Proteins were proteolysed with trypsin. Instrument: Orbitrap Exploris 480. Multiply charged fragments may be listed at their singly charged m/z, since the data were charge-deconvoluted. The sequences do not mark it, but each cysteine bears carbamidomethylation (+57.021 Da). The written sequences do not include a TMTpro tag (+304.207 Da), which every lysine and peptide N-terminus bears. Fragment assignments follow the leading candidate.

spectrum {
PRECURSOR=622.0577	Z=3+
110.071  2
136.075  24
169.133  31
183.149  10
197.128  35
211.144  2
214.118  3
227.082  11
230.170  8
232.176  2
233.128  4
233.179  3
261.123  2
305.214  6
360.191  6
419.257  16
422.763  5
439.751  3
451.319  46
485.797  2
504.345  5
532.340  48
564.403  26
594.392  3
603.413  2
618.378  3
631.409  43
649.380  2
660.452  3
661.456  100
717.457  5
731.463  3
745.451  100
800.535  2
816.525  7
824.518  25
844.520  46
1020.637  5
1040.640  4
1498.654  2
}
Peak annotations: 451.319 is y1 +K | 564.403 is y2 +L | 661.456 is y3 +P | 824.518 is y4 +Y | 1020.637 is y6 +PV | 419.257 is b1 +N | 532.340 is b2 +L | 631.409 is b3 +V | 745.451 is b4 +N | 844.520 is b5 +V | 1040.640 is b7 +PV | 504.345 is a2 | 603.413 is a3 | 717.457 is a4 | 816.525 is a5 | 169.133 is int. VP-CO | 183.149 is int. PL-CO | 197.128 is int. VP | 211.144 is int. PL | 214.118 is int. VN | 233.128 is int. YP-CO | 261.123 is int. YP | 360.191 is int. PVY | 136.075 is Imm-Y | 305.214 is tag ion
Interpretation: NLVNVPVYPLK (near certain, 99%)
Elemental formula: C76[13C]14H148N16[15N]4O21; Precursor mass error: +1.8 ppm; Explained intensity: 92%; Cleavages seen: 9 of 10; Residues whose order the peaks leave open: P6-V7